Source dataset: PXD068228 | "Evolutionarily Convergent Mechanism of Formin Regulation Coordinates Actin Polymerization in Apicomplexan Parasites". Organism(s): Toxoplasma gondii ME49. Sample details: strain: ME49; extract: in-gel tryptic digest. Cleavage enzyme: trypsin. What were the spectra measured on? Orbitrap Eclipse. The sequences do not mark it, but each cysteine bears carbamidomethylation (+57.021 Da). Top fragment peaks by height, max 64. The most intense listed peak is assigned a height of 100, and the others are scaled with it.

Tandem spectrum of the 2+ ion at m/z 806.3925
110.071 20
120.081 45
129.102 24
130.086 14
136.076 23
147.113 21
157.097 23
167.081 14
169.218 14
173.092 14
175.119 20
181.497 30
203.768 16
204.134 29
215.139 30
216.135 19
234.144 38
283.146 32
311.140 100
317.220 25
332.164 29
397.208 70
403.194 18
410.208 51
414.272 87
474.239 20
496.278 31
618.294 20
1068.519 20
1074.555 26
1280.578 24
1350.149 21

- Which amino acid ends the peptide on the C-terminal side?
  Lysine, written K.

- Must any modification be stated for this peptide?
  Yes, it carries oxidation on M7 and oxidation on M8.

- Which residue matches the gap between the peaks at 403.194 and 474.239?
  The interval measures 71.045 and matches alanine (A), residue mass 71.037.

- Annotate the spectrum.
  120.08 imm F, 129.10 y1-H2O, 130.09 y1-NH3, 147.11 y1, 157.10 a2, 167.08 b2-H2O, 204.13 y2, 317.22 y3, 332.16 b3, 403.19 b4, 414.27 y4, 474.24 b5, 1074.56 y10-CH4SO

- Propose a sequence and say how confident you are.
  SPFAATM(+15.99)M(+15.99)ESLPLGK (almost certain, 98%)

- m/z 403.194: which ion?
  The peak at m/z 403.194 comes from b4, that is, the first 4 residues (SPFA), charge 1+.